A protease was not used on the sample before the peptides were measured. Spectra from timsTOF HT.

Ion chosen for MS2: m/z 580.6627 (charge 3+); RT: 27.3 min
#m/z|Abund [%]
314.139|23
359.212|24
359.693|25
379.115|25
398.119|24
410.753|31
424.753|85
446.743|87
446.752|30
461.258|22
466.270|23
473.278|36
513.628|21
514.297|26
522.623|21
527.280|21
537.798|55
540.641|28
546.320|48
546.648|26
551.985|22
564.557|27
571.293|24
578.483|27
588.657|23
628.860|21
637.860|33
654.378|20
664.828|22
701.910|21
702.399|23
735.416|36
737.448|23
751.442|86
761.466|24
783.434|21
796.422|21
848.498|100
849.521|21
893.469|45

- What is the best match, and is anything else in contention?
  SSLRKYLPESLKVYG - 99%

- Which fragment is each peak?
  848.498 = b7; 446.743 = y8++; 751.442 = b13++; 424.753 = b7++; 537.798 = b9++; 735.416 = b6; 473.278 = b8++; 637.860 = b11++; 359.693 = b6-NH3++; 466.270 = y4; 701.910 = b12++; 628.860 = b11-H2O++; 654.378 = internal PESLKV